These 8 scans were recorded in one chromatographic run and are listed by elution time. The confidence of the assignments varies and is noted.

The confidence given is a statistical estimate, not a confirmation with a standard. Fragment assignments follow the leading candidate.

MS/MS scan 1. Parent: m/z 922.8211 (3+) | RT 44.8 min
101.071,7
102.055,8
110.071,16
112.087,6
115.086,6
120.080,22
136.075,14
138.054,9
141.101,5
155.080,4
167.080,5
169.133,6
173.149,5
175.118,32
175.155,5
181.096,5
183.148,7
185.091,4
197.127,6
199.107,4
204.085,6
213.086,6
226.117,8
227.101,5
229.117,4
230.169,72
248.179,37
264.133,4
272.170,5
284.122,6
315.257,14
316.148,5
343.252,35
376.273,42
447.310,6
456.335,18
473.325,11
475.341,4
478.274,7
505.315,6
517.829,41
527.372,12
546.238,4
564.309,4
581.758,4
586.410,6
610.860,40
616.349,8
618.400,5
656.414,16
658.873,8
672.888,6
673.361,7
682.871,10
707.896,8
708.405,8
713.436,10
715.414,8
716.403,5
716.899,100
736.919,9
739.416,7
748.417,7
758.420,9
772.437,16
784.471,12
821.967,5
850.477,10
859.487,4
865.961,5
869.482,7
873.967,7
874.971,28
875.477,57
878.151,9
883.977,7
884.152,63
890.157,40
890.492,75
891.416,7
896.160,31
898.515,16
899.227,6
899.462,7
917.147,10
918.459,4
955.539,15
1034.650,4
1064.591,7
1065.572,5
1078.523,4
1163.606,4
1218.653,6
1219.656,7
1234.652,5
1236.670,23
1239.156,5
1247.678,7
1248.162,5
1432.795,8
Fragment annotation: 175.118 = y1; 564.309 = y4; 1034.650 = y6; 517.829 = y6^2; 610.860 = y8^2; 1432.795 = y10; 716.899 = y10^2; 343.252 = b1; 456.335 = b2; 527.372 = b3; 656.414 = b4; 713.436 = b5; 784.471 = b6; 898.515 = b7; 955.539 = b8; 707.896 = y10-18^2; 758.420 = y11-98^2; 1163.606 = y20-98^2; 1236.670 = b11-98; 1247.678 = b20-98^2; 315.257 = a1; 890.157 = prec-98^3; 917.147 = prec-17^3; 284.122 = int(PDA); 869.482 = int(PDADK[TMT6plex]I); 102.055 = E immonium; 112.087 = R-17 immonium; 120.080 = F immonium; 230.169 = tag ion; 890.492 = prec-98^3 13C
Call: [TMT6plex]-IIAEGANGPTT[Phospho]PDADK[TMT6plex]IFIER [high] / [TMT6plex]-IIAEGANGPT[Phospho]TPDADK[TMT6plex]IFIER [very low]
The fragments leave the site open.

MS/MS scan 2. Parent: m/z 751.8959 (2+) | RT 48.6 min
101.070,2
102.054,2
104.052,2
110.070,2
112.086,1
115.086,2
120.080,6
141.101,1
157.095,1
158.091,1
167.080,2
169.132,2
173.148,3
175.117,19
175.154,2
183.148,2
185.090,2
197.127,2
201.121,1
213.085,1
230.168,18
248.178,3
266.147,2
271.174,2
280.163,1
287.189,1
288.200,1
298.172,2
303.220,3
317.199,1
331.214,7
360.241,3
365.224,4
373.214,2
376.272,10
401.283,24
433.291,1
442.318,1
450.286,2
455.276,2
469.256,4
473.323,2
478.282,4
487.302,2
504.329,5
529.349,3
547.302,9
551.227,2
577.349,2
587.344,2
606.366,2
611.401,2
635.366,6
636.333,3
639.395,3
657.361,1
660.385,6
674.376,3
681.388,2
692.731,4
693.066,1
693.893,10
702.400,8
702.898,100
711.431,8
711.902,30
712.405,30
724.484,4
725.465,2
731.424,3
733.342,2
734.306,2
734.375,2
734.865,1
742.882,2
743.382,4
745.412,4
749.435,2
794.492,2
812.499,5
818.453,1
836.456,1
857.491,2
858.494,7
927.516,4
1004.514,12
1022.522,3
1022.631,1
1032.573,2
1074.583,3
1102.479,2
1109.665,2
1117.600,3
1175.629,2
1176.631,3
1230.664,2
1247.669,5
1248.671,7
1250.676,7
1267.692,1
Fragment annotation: 175.117 = y1; 288.200 = y2; 401.283 = y3; 587.344 = y5; 674.376 = y6; 745.412 = y7; 858.494 = y8; 331.214 = b1; 478.282 = b2; 158.091 = y1-17; 271.174 = y2-17; 927.516 = y9-98; 1074.583 = y10-98; 547.302 = b3-98; 660.385 = b4-98; 731.424 = b5-98; 818.453 = b6-98; 1004.514 = b8-98; 1117.600 = b9-98; 303.220 = a1; 450.286 = a2; 702.898 = prec-98^2; 742.882 = prec-18^2; 112.086 = R-17 immonium; 120.080 = F immonium; 230.168 = tag ion; 743.382 = prec-18^2 13C
Call: [TMT6plex]-TFS[Phospho]LASADLLR [very high]

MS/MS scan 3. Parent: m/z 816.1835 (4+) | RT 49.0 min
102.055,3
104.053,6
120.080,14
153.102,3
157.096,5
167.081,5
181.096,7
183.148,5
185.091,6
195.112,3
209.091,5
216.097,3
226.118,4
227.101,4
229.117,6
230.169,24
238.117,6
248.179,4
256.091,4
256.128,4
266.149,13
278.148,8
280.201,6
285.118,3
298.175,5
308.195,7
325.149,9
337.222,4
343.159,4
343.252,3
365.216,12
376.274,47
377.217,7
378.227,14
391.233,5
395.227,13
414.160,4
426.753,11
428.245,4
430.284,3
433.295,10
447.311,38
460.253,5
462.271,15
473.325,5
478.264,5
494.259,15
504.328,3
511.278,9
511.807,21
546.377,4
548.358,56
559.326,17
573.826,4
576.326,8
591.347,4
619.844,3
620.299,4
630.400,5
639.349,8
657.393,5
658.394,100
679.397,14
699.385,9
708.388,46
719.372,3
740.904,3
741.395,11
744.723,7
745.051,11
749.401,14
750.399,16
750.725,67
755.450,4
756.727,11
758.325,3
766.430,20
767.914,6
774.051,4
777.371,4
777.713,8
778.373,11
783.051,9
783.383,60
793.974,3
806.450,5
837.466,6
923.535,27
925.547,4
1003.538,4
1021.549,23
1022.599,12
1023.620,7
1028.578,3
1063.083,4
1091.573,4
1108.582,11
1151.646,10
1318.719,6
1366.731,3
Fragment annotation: 376.274 = y1; 447.311 = y2; 548.358 = y3; 679.397 = y4; 766.430 = y5; 837.466 = y6; 1021.549 = y8; 511.278 = y8^2; 1108.582 = y9; 1318.719 = y11; 708.388 = y12^2; 343.252 = b1; 430.284 = b2; 559.326 = b3; 658.394 = b4; 755.450 = b5; 923.535 = b7; 1022.599 = b8; 1151.646 = b9; 1366.731 = b12; 749.401 = y5-17; 1003.538 = y8-18; 699.385 = y12-18^2; 750.399 = y13-17^2; 806.450 = y14-18^2; 630.400 = a4; 157.096 = int(SP-28); 167.081 = int(SP-18); 185.091 = int(SP); 195.112 = int(PP); 216.097 = int(SGA); 229.117 = int(EV); 238.117 = int(PSA-18); 256.128 = int(PSA); 266.149 = int(PPA); 298.175 = int(PIS); 308.195 = int(PPI); 343.159 = int(SPSA); 365.216 = int(VPPA); 395.227 = int(PPIS); 494.259 = int(PPAVE); 102.055 = E immonium; 104.053 = M immonium; 230.169 = tag ion
Call: [TMT6plex]-LSEVPPAVESGAS[Phospho]VITPPISPSASMTAK[TMT6plex] [low] / [TMT6plex]-LSEVPPAVESGASVIT[Phospho]PPISPSASMTAK[TMT6plex] [very low] / [TMT6plex]-LSEVPPAVES[Phospho]GASVITPPISPSASMTAK[TMT6plex] [very low]
The fragments leave the site open.

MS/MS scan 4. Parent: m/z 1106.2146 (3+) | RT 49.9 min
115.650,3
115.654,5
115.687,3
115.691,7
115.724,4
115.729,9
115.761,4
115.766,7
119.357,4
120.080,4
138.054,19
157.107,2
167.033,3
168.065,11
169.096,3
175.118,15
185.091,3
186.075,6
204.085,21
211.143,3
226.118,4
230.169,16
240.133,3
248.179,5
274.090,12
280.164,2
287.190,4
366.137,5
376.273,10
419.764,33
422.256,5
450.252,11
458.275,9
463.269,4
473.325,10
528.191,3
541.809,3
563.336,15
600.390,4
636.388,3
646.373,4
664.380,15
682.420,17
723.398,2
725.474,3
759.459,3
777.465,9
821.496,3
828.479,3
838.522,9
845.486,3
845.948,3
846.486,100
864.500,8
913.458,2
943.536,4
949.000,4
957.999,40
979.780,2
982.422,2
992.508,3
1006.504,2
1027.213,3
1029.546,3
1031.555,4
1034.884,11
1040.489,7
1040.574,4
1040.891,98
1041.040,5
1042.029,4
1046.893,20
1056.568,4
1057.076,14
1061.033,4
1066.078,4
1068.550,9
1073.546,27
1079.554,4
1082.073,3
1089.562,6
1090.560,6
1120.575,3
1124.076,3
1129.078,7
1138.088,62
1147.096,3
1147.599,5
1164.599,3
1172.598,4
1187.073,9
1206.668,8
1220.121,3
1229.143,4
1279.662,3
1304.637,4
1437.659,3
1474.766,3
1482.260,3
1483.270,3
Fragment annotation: 175.118 = y1; 682.420 = y6; 838.522 = y7; 419.764 = y7^2; 957.999 = y17^2; 1187.073 = y21^2; 287.190 = b1; 450.252 = b2; 563.336 = b3; 664.380 = b4; 777.465 = b5; 157.107 = y1-18; 821.496 = y7-17; 949.000 = y17-18^2; 992.508 = y18-98^2; 1041.040 = y19-98^2; 1089.562 = y20-98^2; 1138.088 = y21-98^2; 646.373 = b4-18; 759.459 = b5-18; 846.486 = b6-98; 943.536 = b7-98; 1304.637 = b10-98; 422.256 = a2; 636.388 = a4; 1073.546 = prec-98^3; 211.143 = int(PL); 226.118 = int(PQ); 230.169 = tag ion
Call: [TMT6plex]-GYLTLS[Phospho]PPPS[Phospho]PQSASSYLQDRPPLSIR [high]

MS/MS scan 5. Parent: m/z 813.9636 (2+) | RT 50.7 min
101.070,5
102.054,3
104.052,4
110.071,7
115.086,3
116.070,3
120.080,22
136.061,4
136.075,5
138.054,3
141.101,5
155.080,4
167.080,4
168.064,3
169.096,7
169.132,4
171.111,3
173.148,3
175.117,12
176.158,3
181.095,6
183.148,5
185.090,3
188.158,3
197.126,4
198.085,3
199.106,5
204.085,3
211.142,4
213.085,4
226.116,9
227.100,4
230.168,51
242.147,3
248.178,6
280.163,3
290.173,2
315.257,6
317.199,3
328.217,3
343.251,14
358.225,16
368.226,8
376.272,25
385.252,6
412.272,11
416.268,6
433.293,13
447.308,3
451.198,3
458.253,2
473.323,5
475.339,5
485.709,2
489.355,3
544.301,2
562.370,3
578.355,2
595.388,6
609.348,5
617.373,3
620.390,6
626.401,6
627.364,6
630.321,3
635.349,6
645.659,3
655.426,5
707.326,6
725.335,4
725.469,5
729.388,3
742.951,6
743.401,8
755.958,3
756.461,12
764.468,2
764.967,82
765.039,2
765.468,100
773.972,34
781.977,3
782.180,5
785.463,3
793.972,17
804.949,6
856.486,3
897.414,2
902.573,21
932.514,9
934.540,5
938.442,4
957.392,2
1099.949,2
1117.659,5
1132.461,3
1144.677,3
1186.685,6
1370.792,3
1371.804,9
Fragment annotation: 175.117 = y1; 385.252 = y3; 595.388 = y5; 902.573 = y8; 1117.659 = y10; 343.251 = b1; 725.335 = b4; 368.226 = y3-17; 578.355 = y5-17; 1186.685 = y11-98; 412.272 = b2-98; 627.364 = b4-98; 707.326 = b4-18; 934.540 = b7-98; 1144.677 = b9-98; 315.257 = a1; 764.967 = prec-98^2; 804.949 = prec-18^2; 230.168 = tag ion; 765.468 = prec-98^2 13C
Call: [TMT6plex]-LS[Phospho]NTPPLPLPLR [very high]

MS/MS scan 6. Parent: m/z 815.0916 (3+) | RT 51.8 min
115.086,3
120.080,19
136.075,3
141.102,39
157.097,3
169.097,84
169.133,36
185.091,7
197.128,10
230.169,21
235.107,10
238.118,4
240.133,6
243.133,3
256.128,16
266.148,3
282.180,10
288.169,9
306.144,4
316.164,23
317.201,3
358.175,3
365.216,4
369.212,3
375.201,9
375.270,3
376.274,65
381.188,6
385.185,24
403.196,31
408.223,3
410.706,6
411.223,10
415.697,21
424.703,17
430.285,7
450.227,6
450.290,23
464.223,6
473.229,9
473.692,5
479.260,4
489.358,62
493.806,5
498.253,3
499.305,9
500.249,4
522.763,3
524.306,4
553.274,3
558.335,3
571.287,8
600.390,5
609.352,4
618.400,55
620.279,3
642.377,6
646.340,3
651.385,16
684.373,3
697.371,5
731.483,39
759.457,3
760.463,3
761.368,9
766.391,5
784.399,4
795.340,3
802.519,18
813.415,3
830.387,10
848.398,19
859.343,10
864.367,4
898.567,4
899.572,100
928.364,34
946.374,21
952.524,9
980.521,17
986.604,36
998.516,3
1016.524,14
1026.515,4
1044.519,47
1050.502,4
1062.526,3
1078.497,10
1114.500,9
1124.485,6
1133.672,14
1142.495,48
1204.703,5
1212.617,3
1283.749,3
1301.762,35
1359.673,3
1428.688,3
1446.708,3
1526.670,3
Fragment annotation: 376.274 = y1; 489.358 = y2; 618.400 = y3; 731.483 = y4; 802.519 = y5; 899.572 = y6; 450.290 = y6^2; 986.604 = y7; 493.806 = y7^2; 1133.672 = y8; 1204.703 = y9; 1301.762 = y10; 651.385 = y10^2; 317.201 = b1; 430.285 = b2; 859.343 = b5; 946.374 = b6; 1142.495 = b8; 600.390 = y3-18; 558.335 = y8-18^2; 1283.749 = y10-18; 642.377 = y10-18^2; 499.305 = b3-98; 646.340 = b4-98; 761.368 = b5-98; 795.340 = b5-64; 848.398 = b6-98; 928.364 = b6-18; 1044.519 = b8-98; 1078.497 = b8-64; 1124.485 = b8-18; 1212.617 = b10-98; 1359.673 = b11-98; 1446.708 = b12-98; 1526.670 = b12-18; 1114.500 = a8; 141.102 = int(PA-28); 157.097 = int(SP-28); 169.097 = int(PA); 169.133 = int(PV-28); 185.091 = int(SP); 197.128 = int(PV); 235.107 = int(FS); 238.118 = int(SPA-18); 243.133 = int(LE); 256.128 = int(SPA); 282.180 = int(PAL); 306.144 = int(AFS); 316.164 = int(PAF); 365.216 = int(PVPA); 369.212 = int(SPAL); 403.196 = int(PAFS); 411.223 = int(PALE); 500.249 = int(PAFSP); 524.306 = int(PALEL); 571.287 = int(PAFSPA); 120.080 = F immonium; 230.169 = tag ion
Call: [TMT6plex]-SLS[Phospho]M[Oxidation]DSPVPAFSPALELK[TMT6plex] [very high]

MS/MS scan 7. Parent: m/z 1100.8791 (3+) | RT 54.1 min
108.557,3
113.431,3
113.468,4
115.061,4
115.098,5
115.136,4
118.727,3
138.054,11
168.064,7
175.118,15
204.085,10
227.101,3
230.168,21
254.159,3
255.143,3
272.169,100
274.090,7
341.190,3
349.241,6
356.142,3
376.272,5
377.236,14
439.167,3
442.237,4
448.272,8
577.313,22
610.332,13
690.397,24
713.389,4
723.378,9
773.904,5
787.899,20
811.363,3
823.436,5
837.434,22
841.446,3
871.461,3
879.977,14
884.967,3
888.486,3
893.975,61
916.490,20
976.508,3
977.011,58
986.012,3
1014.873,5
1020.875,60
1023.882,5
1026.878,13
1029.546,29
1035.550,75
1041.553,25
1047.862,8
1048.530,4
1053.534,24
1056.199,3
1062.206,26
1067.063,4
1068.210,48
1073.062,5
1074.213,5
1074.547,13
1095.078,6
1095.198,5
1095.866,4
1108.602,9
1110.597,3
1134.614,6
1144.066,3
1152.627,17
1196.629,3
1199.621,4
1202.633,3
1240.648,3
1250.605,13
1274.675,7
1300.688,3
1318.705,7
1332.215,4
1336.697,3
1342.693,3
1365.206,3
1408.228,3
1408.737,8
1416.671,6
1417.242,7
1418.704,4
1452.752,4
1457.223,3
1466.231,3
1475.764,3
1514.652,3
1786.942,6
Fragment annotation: 175.118 = y1; 272.169 = y2; 439.167 = y3; 811.363 = y7; 1250.605 = y11; 1514.652 = y13; 377.236 = b1; 448.272 = b2; 577.313 = b3; 690.397 = b4; 916.490 = b6; 610.332 = b8^2; 723.378 = b10^2; 787.899 = b11^2; 837.434 = b12^2; 1786.942 = b13; 893.975 = b13^2; 254.159 = y2-18; 255.143 = y2-17; 341.190 = y3-98; 442.237 = y4-98; 713.389 = y7-98; 841.446 = y8-98; 1152.627 = y11-98; 1416.671 = y13-98; 1144.066 = y20-98^2; 1202.633 = b8-17; 884.967 = b13-18^2; 977.011 = b15-98^2; 1196.629 = b19-98^2; 1332.215 = b22-98^2; 1466.231 = b24-98^2; 349.241 = a1; 1068.210 = prec-98^3; 1095.198 = prec-17^3; 227.101 = int(PE); 356.142 = int(PEE); 230.168 = tag ion
Call: [TMT6plex]-FAELPEFRPEEVLPS[Phospho]PTLQSLATS[Phospho]PR [very high]

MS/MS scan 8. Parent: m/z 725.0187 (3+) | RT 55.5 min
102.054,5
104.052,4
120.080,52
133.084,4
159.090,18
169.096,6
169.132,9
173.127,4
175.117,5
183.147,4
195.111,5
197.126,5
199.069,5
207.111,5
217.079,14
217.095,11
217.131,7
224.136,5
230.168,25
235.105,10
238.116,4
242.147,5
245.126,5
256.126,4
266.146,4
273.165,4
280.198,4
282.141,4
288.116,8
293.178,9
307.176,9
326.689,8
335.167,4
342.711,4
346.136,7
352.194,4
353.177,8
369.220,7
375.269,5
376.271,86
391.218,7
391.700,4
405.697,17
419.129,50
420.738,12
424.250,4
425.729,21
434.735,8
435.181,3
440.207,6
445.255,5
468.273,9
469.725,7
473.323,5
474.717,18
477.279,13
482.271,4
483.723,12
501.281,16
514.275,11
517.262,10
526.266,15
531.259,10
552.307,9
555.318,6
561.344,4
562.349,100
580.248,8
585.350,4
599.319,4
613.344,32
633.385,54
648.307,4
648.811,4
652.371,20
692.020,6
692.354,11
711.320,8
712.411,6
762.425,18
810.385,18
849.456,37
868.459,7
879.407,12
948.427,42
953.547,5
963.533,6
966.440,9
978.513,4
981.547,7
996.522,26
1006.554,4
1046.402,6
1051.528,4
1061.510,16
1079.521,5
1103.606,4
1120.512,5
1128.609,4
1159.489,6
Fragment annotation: 376.271 = y1; 562.349 = y2; 633.385 = y3; 762.425 = y4; 849.456 = y5; 996.522 = y6; 445.255 = b2; 711.320 = b4; 810.385 = b5; 273.165 = y2-17^2; 978.513 = y6-18; 514.275 = b3-98; 613.344 = b4-98; 712.411 = b5-98; 879.407 = b6-98; 966.440 = b7-98; 1046.402 = b7-18; 1079.521 = b8-98; 1159.489 = b8-18; 692.354 = prec-98^3; 199.069 = int(SE-18); 207.111 = int(FS-28); 217.079 = int(SE); 217.095 = int(FS-18); 235.105 = int(FS); 288.116 = int(SEA); 435.181 = int(FSEA); 102.054 = E immonium; 120.080 = F immonium; 159.090 = W immonium; 230.168 = tag ion
Call: [TMT6plex]-SQS[Phospho]VVS[Phospho]SIFSEAWK[TMT6plex] [high]

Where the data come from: Taxon: Danio rerio. Sample conditions: material: liver; extract: IMAC phosphopeptide enrichment; tmt mix: wild type and elovl6 knockout livers. Proteolysis: trypsin. The spectra come from Q Exactive Plus, and fragmentation was by HCD.